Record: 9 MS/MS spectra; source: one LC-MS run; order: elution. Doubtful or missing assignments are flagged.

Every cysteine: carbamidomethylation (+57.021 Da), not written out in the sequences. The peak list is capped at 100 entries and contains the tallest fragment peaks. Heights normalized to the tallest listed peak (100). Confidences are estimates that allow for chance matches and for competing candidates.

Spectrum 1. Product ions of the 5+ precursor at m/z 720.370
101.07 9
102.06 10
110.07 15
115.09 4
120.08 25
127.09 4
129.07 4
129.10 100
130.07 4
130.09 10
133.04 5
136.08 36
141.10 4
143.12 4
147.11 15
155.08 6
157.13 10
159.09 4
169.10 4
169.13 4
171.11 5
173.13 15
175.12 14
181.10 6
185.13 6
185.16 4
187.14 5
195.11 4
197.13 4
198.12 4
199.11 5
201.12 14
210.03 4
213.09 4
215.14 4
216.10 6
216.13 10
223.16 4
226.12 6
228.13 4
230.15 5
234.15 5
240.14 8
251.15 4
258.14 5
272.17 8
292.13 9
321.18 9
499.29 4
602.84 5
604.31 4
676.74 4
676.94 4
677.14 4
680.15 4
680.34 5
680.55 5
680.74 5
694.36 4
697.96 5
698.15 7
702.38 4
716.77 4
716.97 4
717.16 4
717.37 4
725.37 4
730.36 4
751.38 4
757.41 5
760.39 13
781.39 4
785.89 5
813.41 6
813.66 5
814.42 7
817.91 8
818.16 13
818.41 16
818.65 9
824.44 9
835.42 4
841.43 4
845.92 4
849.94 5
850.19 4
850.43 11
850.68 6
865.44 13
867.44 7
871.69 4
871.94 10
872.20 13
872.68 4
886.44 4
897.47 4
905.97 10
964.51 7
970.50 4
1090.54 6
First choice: LSKEDIERMVQEAEKYKAEDEKQRDKVSSK selected as M+1
Reliability: 0.70
Close rivals: LSKEDIERMVQ[Deamidated]EAEKYKAEDEKQRDKVSSK - 0.20
Annotation, assuming the first:
101.07: immonium Q
102.06: immonium E
129.10: y1-H2O
130.09: y1-NH3
136.08: immonium Y
147.11: y1
173.13: a2
201.12: b2
216.13: y2-H2O
234.15: y2
321.18: y3
602.84: y10^2
604.31: y15^3
680.15: y28^5
716.77: parent-NH3^5
716.97: parent-NH3^5 13C
717.16: parent-NH3^5 13C2
717.37: parent-NH3^5 13C3
751.38: y13-H2O^2
760.39: y13^2
824.44: y14^2
905.97: y15^2

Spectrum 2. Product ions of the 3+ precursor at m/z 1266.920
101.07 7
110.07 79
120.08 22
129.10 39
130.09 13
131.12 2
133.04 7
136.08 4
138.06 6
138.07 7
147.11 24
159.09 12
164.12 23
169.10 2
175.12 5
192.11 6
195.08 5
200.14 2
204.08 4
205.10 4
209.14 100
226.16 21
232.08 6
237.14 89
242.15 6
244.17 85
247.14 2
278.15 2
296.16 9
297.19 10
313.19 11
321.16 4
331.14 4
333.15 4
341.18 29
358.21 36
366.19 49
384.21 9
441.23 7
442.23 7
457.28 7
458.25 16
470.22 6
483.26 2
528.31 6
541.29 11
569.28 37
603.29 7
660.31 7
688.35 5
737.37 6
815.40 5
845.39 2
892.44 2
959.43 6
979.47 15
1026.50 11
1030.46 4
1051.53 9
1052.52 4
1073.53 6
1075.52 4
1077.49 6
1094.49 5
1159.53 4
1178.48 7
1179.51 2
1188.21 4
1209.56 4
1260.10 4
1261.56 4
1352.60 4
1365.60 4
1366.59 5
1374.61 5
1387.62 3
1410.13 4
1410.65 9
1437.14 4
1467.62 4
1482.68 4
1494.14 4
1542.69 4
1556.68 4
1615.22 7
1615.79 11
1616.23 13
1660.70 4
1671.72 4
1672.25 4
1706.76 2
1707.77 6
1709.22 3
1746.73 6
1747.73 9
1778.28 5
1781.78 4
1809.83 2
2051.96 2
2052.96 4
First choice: HVFGQPAKADQ[Deamidated]CYEDVRVSQTTWDSGFCAVNPK
Reliability: 0.85
Close rivals: HVFGQPAKADQCYEDVRVSQTTWDSGFCAVNPK selected as M+1 - 0.05; HVFGQPAKADQCYEDVRVSQ[Deamidated]TTWDSGFCAVNPK - 0.05
Annotation, assuming the first:
101.07: immonium Q
110.07: immonium H
120.08: immonium F
129.10: y1-H2O
130.09: y1-NH3
133.04: immonium C(cam)
136.08: immonium Y
147.11: y1
159.09: immonium W
169.10: internal PA
200.14: internal AK
204.08: internal CA-CO
205.10: internal FG
209.14: a2
226.16: y2-H2O
232.08: internal CA
237.14: b2
244.17: y2
247.14: internal VF
297.19: internal PAK
331.14: internal CAV
333.15: internal FGQ
341.18: y3-NH3
358.21: y3
366.19: b3-H2O
384.21: b3
441.23: b4
457.28: y4
483.26: internal PAKAD
528.31: y5
541.29: a5
569.28: b5
688.35: y6
737.37: b7
892.44: y8
979.47: y9
1026.50: y18^2
1051.53: b10
1075.52: y19-NH3^2
1094.49: y10
1188.21: y31^3
1209.56: b21^2
1260.10: b22^2
1365.60: y23-H2O^2
1374.61: y23^2
1410.65: b24^2
1467.62: y25^2
1482.68: y13
1671.72: b29^2
1747.73: b15
1778.28: b31^2
1781.78: y31^2

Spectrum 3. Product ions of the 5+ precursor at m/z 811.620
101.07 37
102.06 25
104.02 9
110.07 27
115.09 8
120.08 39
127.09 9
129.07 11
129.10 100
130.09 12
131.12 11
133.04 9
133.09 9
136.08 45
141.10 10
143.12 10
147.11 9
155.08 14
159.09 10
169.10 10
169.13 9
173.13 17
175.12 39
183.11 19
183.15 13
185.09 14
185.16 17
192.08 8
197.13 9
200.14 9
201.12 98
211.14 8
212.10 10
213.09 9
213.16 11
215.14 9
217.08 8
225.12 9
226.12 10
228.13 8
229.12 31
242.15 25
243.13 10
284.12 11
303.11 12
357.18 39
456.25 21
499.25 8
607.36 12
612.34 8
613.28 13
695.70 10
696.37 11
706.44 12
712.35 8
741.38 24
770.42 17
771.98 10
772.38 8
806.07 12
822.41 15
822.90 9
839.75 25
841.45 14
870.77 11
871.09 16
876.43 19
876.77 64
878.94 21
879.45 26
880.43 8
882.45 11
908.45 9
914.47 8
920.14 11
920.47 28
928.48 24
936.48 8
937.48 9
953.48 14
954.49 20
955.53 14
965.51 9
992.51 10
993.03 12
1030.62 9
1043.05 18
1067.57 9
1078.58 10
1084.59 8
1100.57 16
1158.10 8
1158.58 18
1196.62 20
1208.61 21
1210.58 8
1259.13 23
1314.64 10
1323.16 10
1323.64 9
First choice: DLQVKPGESLEVIQTTDDTKVLCRNEEGKYGYVLR selected as M+1
Reliability: 0.90
Close rivals: none close
Annotation:
101.07: immonium Q
102.06: immonium E
133.04: immonium C(cam)
136.08: immonium Y
175.12: y1
201.12: a2
229.12: b2
284.12: internal PGE
357.18: b3
456.25: b4
607.36: y5
695.70: y17^3
696.37: b13-NH3^2
770.42: y6
772.38: y19^3
806.07: y20^3
822.41: y13^2
839.75: y21^3
878.94: y14^2
879.45: y14^2 13C
882.45: y22^3
920.14: y23^3
920.47: y23^3 13C
928.48: y15^2
936.48: b9-H2O
937.48: b9-H2O 13C
954.49: b9
955.53: y8
1043.05: y17^2
1067.57: b10
1084.59: y9
1100.57: y18^2
1196.62: b11
1208.61: y20^2
1259.13: y21^2
1314.64: y22-NH3^2
1323.16: y22^2

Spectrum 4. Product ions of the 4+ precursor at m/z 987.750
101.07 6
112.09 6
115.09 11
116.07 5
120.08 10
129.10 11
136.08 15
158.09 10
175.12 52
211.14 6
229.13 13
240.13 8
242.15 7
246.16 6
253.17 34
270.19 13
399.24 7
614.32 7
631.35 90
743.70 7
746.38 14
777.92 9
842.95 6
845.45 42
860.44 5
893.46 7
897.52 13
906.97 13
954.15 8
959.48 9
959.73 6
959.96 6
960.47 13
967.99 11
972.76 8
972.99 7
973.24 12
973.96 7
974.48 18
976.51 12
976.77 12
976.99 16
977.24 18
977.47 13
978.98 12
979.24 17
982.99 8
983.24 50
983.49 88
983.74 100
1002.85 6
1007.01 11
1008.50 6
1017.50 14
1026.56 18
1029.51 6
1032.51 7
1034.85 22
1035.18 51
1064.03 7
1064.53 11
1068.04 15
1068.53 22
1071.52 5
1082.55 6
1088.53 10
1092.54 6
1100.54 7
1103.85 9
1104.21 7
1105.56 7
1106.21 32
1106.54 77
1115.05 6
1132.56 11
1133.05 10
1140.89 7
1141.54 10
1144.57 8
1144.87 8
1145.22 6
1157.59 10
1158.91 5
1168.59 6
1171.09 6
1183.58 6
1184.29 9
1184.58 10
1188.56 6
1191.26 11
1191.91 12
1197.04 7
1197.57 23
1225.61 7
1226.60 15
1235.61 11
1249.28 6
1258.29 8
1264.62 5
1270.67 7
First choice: LREKLQEEMLQREEAENTLQSFRQDVDNASLAR selected as M+1
Reliability: 0.90
Close rivals: none close
Annotation:
101.07: immonium Q
112.09: immonium R-NH3
120.08: immonium F
158.09: y1-NH3
175.12: y1
229.13: y2-NH3
242.15: internal LQ
246.16: y2
253.17: b2-NH3
270.19: b2
399.24: b3
614.32: y6-NH3
631.35: y6
746.38: y7
777.92: b12^2
845.45: y8
860.44: y15^2
897.52: b7
906.97: b14^2
959.48: y17-NH3^2
960.47: y9
967.99: y17^2
974.48: y25^3
982.99: parent-H2O^4
983.24: parent-NH3^4
983.49: parent-NH3^4 13C
983.74: parent-NH3^4 13C2
1007.01: b16^2
1017.50: y26^3
1026.56: b8
1032.51: y18^2
1034.85: b25^3
1035.18: b25^3 13C
1064.03: b17^2
1064.53: b17^2 13C
1068.04: y19^2
1068.53: y19^2 13C
1071.52: y10-NH3
1088.53: y10
1105.56: b18-H2O^2
1106.21: b27^3
1106.54: b27^3 13C
1132.56: y20^2
1140.89: y29^3
1157.59: b9
1171.09: b19^2
1183.58: y30^3
1188.56: y21-NH3^2
1226.60: y31^3
1258.29: b32^3
1270.67: b10

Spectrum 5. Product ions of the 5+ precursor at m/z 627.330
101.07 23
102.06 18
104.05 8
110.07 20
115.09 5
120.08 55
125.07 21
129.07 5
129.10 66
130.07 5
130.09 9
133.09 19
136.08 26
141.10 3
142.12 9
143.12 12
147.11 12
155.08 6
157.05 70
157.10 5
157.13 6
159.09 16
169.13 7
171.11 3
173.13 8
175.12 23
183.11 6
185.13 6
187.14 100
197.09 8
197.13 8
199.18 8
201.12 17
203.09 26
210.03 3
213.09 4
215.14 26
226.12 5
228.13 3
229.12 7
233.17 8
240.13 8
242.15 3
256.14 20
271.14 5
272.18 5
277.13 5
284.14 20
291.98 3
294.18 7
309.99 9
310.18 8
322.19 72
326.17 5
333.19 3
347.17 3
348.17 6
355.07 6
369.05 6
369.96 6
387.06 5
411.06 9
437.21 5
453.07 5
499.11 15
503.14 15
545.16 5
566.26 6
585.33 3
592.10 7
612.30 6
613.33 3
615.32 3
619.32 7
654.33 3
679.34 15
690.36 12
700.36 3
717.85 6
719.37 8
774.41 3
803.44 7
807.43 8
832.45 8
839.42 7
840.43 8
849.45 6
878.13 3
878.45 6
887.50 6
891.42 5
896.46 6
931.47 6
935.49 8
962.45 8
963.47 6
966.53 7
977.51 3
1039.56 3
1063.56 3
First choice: [Acetyl]-TIPWLENRTPEKTMQAMQKKLEDFR
Reliability: 0.75
Close rivals: TIPWLENRTPEKTMQAMQK[Acetyl]KLEDFR - 0.05
Annotation, assuming the first:
101.07: immonium Q
102.06: immonium E
104.05: immonium M
120.08: immonium F
159.09: immonium W
175.12: y1
322.19: y2
437.21: y3
566.26: y4
679.34: y5
690.36: b11^2
807.43: y6
878.45: b7-H2O
896.46: b7

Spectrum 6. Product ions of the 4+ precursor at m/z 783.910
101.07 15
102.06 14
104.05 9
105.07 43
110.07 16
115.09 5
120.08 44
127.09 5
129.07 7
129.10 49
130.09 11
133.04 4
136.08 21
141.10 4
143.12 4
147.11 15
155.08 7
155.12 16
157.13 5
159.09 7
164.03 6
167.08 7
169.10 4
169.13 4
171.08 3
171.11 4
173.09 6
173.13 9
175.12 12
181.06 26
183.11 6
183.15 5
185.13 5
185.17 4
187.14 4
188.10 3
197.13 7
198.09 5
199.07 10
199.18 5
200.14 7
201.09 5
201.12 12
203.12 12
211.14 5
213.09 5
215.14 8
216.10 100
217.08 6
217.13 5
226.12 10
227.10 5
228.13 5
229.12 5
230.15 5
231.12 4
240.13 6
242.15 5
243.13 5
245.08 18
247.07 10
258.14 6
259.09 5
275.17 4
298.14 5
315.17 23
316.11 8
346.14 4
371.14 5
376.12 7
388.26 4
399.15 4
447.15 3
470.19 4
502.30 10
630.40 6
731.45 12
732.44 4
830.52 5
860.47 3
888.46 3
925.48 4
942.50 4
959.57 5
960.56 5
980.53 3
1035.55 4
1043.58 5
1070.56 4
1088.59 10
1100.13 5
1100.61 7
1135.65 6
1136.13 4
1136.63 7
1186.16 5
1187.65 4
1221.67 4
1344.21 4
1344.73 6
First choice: SQVMDEATALQLREGLTSIEEVTKNLQK selected as M+1
Reliability: 0.80
Close rivals: SQVMDEATALQ[Deamidated]LREGLTSIEEVTKNLQK - 0.10
Annotation, assuming the first:
101.07: immonium Q
102.06: immonium E
104.05: immonium M
129.10: y1-H2O
130.09: y1-NH3
147.11: y1
188.10: a2
198.09: b2-H2O
199.07: b2-NH3
216.10: b2
258.14: y2-NH3
275.17: y2
298.14: b3-NH3
315.17: b3
316.11: internal DEA
346.14: internal VMD
376.12: internal MDE
388.26: y3
447.15: internal MDEA
502.30: y4
630.40: y5
731.45: y6
830.52: y7
959.57: y8
1043.58: y18^2
1088.59: y9
1100.13: y19^2
1135.65: y20^2
1186.16: y21^2
1221.67: y22^2

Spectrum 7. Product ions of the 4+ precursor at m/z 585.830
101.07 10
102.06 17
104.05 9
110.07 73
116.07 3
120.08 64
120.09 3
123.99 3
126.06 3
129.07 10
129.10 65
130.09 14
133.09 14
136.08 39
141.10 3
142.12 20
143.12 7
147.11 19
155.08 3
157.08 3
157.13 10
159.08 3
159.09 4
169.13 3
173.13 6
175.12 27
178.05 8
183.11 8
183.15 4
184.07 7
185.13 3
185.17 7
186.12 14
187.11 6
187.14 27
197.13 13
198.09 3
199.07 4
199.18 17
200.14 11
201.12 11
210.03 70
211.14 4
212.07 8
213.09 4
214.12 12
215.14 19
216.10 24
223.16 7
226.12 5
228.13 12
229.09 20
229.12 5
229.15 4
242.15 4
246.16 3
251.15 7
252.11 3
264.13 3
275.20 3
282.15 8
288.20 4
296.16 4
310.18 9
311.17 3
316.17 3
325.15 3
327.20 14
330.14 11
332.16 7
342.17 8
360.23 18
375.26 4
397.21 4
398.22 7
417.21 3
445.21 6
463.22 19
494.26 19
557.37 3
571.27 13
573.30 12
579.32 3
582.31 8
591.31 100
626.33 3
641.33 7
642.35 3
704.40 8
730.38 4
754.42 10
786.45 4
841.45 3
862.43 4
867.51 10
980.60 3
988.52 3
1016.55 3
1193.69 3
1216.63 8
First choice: ITNNIN[Deamidated]VLIKDLFHIPPSYK
Reliability: 0.55
Close rivals: ITNN[Deamidated]INVLIKDLFHIPPSYK - 0.35; ITN[Deamidated]NINVLIKDLFHIPPSYK - 0.05
Annotation, assuming the first:
110.07: immonium H
120.08: immonium F
129.10: y1-H2O
130.09: y1-NH3
136.08: immonium Y
147.11: y1
187.14: a2
197.13: b2-H2O
215.14: b2
264.13: internal PPS-H2O
282.15: internal PPS
296.16: y5^2
310.18: y2
311.17: b3-H2O
330.14: internal TNN
342.17: internal NNI
397.21: y3
398.22: internal LFH
445.21: internal PPSY
494.26: y4
573.30: y5-H2O
591.31: y5
704.40: y6
841.45: y7
1216.63: y10

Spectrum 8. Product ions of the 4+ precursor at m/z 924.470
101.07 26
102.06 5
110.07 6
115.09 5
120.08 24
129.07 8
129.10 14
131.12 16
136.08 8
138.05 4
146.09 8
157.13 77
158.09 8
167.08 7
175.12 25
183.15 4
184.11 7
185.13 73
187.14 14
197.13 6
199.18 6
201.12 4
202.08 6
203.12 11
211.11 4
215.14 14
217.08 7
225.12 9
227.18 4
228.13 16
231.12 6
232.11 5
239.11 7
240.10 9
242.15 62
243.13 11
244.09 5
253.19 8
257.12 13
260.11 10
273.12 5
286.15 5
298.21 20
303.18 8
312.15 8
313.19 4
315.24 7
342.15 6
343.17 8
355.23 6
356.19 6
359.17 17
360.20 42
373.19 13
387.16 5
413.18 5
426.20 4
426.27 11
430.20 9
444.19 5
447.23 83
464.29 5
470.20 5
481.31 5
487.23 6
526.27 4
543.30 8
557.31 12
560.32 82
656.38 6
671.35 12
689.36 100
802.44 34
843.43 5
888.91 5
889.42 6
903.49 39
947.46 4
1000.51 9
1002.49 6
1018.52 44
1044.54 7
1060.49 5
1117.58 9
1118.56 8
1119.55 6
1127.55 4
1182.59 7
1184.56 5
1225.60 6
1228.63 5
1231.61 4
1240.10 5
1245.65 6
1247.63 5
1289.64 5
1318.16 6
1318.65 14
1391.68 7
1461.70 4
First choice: ALLQMVQQFGVDFEKRIEGSGDQVDTLELSGGAR selected as M+1
Reliability: 0.85
Close rivals: none close
Annotation:
101.07: immonium Q
102.06: immonium E
120.08: immonium F
129.07: internal GA
157.13: a2
158.09: y1-NH3
175.12: y1
185.13: b2
187.14: internal TL-CO
197.13: internal TL-H2O
199.18: internal LL-CO
201.12: internal LS
202.08: internal GSG
203.12: internal MV-CO
215.14: internal TL
217.08: internal DT
225.12: internal IE-H2O
227.18: internal LL
228.13: internal VQ
231.12: internal MV
232.11: internal QM-CO
242.15: internal LQ
243.13: internal IE
244.09: internal DQ
257.12: internal QQ
260.11: internal QM
273.12: internal SGGA
286.15: y3-NH3
298.21: b3
303.18: y3
343.17: y4-NH3
355.23: internal LLQ
356.19: internal VQQ
359.17: internal QMV
360.20: y4
373.19: internal LQM
426.27: b4
430.20: y5-NH3
447.23: y5
487.23: internal QMVQ
557.31: b5
560.32: y6
656.38: b6
671.35: y7-H2O
689.36: y7
802.44: y8
903.49: y9
1000.51: y10-H2O
1018.52: y10
1044.54: y20^2
1117.58: y11
1182.59: y22^2
1228.63: y12-NH3
1240.10: y23^2
1245.65: y12
1289.64: y24^2
1318.16: y25^2
1318.65: y25^2 13C
1391.68: y26^2

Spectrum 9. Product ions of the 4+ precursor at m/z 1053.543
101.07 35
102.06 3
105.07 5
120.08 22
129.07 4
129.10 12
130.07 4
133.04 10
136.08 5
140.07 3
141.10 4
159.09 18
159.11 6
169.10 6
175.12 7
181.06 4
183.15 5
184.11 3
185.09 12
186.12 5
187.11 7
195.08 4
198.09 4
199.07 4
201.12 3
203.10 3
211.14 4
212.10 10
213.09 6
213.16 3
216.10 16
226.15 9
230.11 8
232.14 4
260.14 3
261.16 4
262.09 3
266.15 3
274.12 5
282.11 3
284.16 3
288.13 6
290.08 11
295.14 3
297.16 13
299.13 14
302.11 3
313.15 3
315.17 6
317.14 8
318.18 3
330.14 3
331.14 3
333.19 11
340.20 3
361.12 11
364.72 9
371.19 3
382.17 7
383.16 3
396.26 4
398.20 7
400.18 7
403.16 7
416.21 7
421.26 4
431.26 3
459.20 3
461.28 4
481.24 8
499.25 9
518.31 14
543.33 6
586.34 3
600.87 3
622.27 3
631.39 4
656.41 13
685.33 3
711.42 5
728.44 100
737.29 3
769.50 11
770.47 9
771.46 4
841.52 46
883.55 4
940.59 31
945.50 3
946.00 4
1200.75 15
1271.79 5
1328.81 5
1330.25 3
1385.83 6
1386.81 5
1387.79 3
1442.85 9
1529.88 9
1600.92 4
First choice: VSQTTWDSGFCAVNPKFVALICEASGGGAFLVLPLGKTGR
Reliability: 0.99
Close rivals: none close
Annotation:
101.07: immonium Q
102.06: immonium E
120.08: immonium F
129.07: internal GA
133.04: immonium C(cam)
159.09: immonium W
159.11: a2
169.10: b2-H2O
175.12: y1
183.15: internal LP-CO
184.11: internal NP-CO
185.09: internal TT-H2O
186.12: internal GK
187.11: b2
198.09: internal SQ-H2O
203.10: internal TT
211.14: internal LP
212.10: internal NP
213.16: internal LV
216.10: internal SQ
226.15: internal PK
230.11: internal QT
232.14: y2
260.14: internal TW-CO
261.16: internal FL
262.09: internal CE-CO
274.12: internal IC
288.13: internal TW
290.08: internal CE
297.16: b3-H2O
299.13: internal SQT-H2O
302.11: internal WD
315.17: b3
317.14: internal SQT
318.18: internal FVA
331.14: internal CAV
333.19: y3
340.20: internal NPK
361.12: internal CEA
364.72: y7^2
396.26: internal PLGK
398.20: b4-H2O
403.16: internal TWD
416.21: b4
421.26: y8^2
431.26: internal FVAL
461.28: y4
499.25: b5-H2O
518.31: y5
543.33: internal PKFVA
600.87: y11^2
631.39: y6
656.41: internal PKFVAL
685.33: b6-H2O
711.42: y7-NH3
728.44: y7
841.52: y8
940.59: y9
945.50: y19^2
946.00: y19^2 13C
1200.75: y11
1271.79: y12
1328.81: y13
1385.83: y14
1442.85: y15
1529.88: y16
1600.92: y17

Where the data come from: The sample material stems from Homo sapiens. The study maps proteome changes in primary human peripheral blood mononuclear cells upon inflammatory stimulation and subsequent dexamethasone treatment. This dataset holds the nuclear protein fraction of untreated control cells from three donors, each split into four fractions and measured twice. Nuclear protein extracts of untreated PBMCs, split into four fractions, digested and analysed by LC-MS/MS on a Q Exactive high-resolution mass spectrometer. The sample: material: peripheral blood mononuclear cells; treatment: untreated control; extract: nuclear proteins; method: Q Exactive LC-MS/MS. Proteins were digested with trypsin. Fragmentation method: HCD.